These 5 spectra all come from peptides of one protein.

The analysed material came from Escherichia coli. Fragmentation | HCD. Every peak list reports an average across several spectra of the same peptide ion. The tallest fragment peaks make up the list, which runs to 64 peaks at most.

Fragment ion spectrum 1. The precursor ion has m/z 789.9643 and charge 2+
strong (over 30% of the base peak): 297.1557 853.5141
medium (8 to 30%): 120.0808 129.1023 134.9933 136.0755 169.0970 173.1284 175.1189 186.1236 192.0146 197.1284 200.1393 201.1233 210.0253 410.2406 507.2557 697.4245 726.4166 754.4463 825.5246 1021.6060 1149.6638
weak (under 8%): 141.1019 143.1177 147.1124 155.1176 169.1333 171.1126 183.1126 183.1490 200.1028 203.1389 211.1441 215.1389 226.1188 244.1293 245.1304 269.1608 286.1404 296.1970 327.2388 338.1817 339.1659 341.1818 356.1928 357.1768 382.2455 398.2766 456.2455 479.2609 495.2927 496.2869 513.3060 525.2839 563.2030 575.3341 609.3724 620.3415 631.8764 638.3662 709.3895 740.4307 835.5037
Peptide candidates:
* KVVADIAGVPAQINIA | 99%
Interpreted peaks: 203.1389 is y2, 211.1441 is b2-NH3, 286.1404 is int(VAD), 297.1557 is int(PAQ), 327.2388 is b3, 356.1928 is int(QIN), 357.1768 is int(DIAG), 398.2766 is b4, 410.2406 is int(PAQI), 495.2927 is b5-H2O, 513.3060 is b5, 575.3341 is b12 2+, 631.8764 is b13 2+, 697.4245 is b7, 709.3895 is y7-NH3, 726.4166 is y7, 754.4463 is b8, 825.5246 is a9, 835.5037 is b9-H2O, 853.5141 is b9, 1021.6060 is b11, 1149.6638 is b12

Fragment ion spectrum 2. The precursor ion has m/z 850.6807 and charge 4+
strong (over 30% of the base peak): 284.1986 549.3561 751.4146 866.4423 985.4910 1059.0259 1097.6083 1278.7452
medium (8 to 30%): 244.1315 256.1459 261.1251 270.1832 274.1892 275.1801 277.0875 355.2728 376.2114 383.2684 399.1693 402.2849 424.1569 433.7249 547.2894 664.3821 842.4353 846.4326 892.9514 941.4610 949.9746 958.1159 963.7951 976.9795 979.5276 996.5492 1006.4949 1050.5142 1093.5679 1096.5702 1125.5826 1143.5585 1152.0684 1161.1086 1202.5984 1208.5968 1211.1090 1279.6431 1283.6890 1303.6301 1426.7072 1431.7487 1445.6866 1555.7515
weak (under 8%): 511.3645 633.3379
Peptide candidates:
* LGIVKPWN(deam)STWFANTKEFADNLDSDFKVR | 99%
Interpreted peaks: 270.1832 is int(GIV), 274.1892 is y2, 275.1801 is y4 2+, 284.1986 is b3, 355.2728 is a4, 376.2114 is y6 2+, 383.2684 is b4, 399.1693 is int(PWN(deam)), 402.2849 is y3, 433.7249 is y7 2+, 511.3645 is b5, 547.2894 is y9 2+, 549.3561 is y4, 633.3379 is b11-H2O 2+, 664.3821 is y5, 751.4146 is y6, 846.4326 is prec-NH3 4+, 866.4423 is y7, 892.9514 is y15 2+, 941.4610 is y16-NH3 2+, 949.9746 is y16 2+, 963.7951 is y24 3+, 976.9795 is y17-NH3 2+, 979.5276 is y8, 985.4910 is y17 2+, 1006.4949 is y25 3+, 1050.5142 is y18-NH3 2+, 1059.0259 is y18 2+, 1093.5679 is y9, 1096.5702 is b19 2+, 1097.6083 is b10, 1143.5585 is y19-NH3 2+, 1152.0684 is y19 2+, 1202.5984 is y20 2+, 1208.5968 is y10, 1211.1090 is b21 2+, 1279.6431 is y11, 1283.6890 is b11, 1303.6301 is y22 2+, 1426.7072 is y12, 1555.7515 is y13

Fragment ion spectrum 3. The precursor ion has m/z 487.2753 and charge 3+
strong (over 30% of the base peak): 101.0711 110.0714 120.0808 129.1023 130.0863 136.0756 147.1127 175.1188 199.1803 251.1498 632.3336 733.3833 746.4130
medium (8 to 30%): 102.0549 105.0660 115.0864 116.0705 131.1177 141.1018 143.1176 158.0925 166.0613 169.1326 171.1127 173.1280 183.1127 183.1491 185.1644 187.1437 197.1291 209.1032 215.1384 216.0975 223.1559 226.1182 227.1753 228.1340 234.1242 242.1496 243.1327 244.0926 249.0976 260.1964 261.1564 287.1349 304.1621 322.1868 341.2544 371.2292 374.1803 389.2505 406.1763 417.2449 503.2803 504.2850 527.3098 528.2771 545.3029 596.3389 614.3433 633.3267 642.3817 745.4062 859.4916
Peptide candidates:
* KLVADSITSQLER | 99%
Interpreted peaks: 101.0711 is immonium Q, 102.0549 is immonium E, 158.0925 is y1-NH3, 175.1188 is y1, 287.1349 is y2-NH3, 304.1621 is y2, 341.2544 is b3, 417.2449 is y3, 528.2771 is y4-NH3, 545.3029 is y4, 596.3389 is b6-H2O, 632.3336 is y5, 633.3267 is y5 iso1, 733.3833 is y6

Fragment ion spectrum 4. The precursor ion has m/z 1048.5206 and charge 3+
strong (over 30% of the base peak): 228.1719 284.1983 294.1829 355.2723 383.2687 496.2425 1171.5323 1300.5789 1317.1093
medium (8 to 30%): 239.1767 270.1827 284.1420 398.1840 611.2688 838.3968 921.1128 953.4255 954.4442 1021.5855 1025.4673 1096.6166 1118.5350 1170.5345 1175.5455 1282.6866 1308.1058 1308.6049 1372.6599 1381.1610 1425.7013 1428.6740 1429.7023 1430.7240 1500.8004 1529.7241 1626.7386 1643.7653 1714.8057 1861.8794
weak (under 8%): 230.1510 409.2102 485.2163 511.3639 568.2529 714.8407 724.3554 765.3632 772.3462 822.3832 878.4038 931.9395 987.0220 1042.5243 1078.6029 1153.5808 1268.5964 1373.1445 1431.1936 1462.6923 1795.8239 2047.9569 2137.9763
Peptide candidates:
* LGIVKPWNSTWFANTKEFADNLDSDFK | 99%
Interpreted peaks: 228.1719 is int(VK), 230.1510 is int(TK), 270.1827 is int(GIV), 284.1420 is int(PW), 284.1983 is b3, 294.1829 is y2, 355.2723 is a4, 383.2687 is b4, 398.1840 is int(PWN), 409.2102 is y3, 485.2163 is int(PWNS), 496.2425 is y4, 511.3639 is b5, 611.2688 is y5, 714.8407 is y12 2+, 724.3554 is y6, 765.3632 is y13 2+, 772.3462 is int(PWNSTW), 822.3832 is y14 2+, 838.3968 is y7, 953.4255 is y8, 954.4442 is y8 iso1, 987.0220 is b17 2+, 1042.5243 is prec-H2O 3+, 1078.6029 is b10-H2O, 1096.6166 is b10, 1153.5808 is b20 2+, 1171.5323 is y10, 1175.5455 is y20 2+, 1268.5964 is y21 2+, 1300.5789 is y11, 1308.1058 is y22-H2O 2+, 1308.6049 is y22-NH3 2+, 1317.1093 is y22 2+, 1381.1610 is y23 2+, 1425.7013 is b25 2+, 1428.6740 is y12, 1500.8004 is b13, 1529.7241 is y13, 1626.7386 is y14-NH3, 1643.7653 is y14, 1714.8057 is y15, 1861.8794 is y16, 2047.9569 is y17

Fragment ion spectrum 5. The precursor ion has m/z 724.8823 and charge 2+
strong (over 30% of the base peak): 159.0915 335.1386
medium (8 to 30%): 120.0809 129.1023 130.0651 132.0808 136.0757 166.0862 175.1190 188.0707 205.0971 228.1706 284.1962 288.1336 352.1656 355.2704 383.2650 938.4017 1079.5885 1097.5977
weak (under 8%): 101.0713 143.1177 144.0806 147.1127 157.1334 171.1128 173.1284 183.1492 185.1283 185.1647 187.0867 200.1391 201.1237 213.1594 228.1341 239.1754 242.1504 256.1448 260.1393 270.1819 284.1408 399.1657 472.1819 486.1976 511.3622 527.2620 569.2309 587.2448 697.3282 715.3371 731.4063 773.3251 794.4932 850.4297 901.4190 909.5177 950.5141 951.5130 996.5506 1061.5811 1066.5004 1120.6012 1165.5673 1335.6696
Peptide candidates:
* LGIVKPWN(deam)STWF | 99%
Interpreted peaks: 120.0809 is immonium F, 143.1177 is a2, 159.0915 is immonium W, 166.0862 is y1, 171.1128 is b2, 185.1647 is int(IV-CO), 213.1594 is int(IV), 228.1706 is int(VK), 256.1448 is int(PW-CO), 260.1393 is int(TW-CO), 270.1819 is int(GIV), 284.1408 is int(PW), 284.1962 is b3, 288.1336 is int(TW), 352.1656 is y2, 355.2704 is a4, 383.2650 is b4, 399.1657 is int(PWN(deam)), 486.1976 is int(PWN(deam)S), 511.3622 is b5, 527.2620 is int(KPWN(deam)), 587.2448 is int(PWN(deam)ST), 773.3251 is int(PWN(deam)STW), 794.4932 is b7, 909.5177 is b8, 938.4017 is y7, 996.5506 is b9, 1066.5004 is y8, 1079.5885 is b10-H2O, 1097.5977 is b10, 1165.5673 is y9, 1335.6696 is y11

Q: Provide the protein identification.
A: Small ribosomal subunit protein uS3 (rpsC, P0A7V3).

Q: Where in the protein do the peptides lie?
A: LGIVKPWNSTWF (12-23), LGIVKPWNSTWFANTKEFADNLDSDFK (12-38), LGIVKPWNSTWFANTKEFADNLDSDFKVR (12-40), KVVADIAGVPAQINIA (89-104), KLVADSITSQLER (114-126).

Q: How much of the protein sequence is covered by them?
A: The sequence coverage is 58 of 233 residues, equal to 25%.